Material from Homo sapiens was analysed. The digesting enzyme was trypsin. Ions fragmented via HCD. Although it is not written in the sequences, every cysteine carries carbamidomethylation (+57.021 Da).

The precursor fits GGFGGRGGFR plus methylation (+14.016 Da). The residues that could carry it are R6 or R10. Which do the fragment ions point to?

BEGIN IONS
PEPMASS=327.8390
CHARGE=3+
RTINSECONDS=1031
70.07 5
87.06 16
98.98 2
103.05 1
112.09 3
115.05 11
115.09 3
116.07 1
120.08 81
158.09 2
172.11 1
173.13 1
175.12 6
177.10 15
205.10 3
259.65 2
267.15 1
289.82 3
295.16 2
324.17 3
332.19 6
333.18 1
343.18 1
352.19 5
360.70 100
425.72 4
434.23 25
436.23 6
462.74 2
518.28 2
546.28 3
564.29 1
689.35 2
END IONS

The modification sits at R6, so the peptide is GGFGGR(me)GGFR. y1 at 175.12, y4 at 436.23 and b6 at 546.28: consistent with R6, not with R10.

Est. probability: 99%
Ion assignments: a2 (87.06), Imm-R-NH3 (112.09), b2 (115.05), Imm-F (120.08), y1-NH3 (158.09), y1 (175.12), internal-GF-CO (177.10), internal-GF (205.10), y8+++ (289.82), y5-NH3++ (295.16), y6++ (332.19), y7-NH3++ (352.19), y7++ (360.70), y8-NH3++ (425.72), y8++ (434.23), y4 (436.23), y9++ (462.74), a6 (518.28), b6 (546.28)